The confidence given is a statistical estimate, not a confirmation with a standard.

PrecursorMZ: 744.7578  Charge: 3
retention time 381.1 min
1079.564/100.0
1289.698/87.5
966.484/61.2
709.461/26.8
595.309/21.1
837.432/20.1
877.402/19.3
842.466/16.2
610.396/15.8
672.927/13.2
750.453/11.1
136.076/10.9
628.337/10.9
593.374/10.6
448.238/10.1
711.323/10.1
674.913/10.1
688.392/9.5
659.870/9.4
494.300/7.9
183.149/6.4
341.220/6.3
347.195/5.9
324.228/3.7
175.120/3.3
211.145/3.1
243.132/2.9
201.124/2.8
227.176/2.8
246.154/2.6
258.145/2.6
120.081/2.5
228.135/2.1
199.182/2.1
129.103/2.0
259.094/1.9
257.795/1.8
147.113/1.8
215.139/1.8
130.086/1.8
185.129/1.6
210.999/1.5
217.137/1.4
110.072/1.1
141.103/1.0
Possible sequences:
- QVLIGVVYAPILEELFTAEK - 99%
Mods: none; Calculated monoisotopic mass: 2231.2453 Da; Intensity explained: 77%; Bonds covered: 12 of 19; Organism: Toxoplasma gondii
Peak assignments: 120.081 -> imm(F); 129.103 -> y1-H2O; 130.086 -> y1-NH3; 136.076 -> imm(Y); 147.113 -> y1; 183.149 -> internal-PI-CO; 199.182 -> internal-LI-CO; 211.145 -> internal-PI; 215.139 -> internal-LE-CO; 227.176 -> internal-LI; 228.135 -> b2; 243.132 -> internal-LE; 258.145 -> y2-H2O; 259.094 -> internal-EE; 324.228 -> internal-PIL; 341.220 -> b3; 347.195 -> y3; 448.238 -> y4; 494.300 -> b5-NH3; 593.374 -> b6-NH3; 595.309 -> y5; 610.396 -> b6; 709.461 -> b7; 837.432 -> y7; 966.484 -> y8; 1079.564 -> y9; 1289.698 -> y11

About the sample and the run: Organisms in this study: Homo sapiens and Toxoplasma gondii RH. Peptides were generated by digestion with trypsin. Spectra from Q Exactive HF.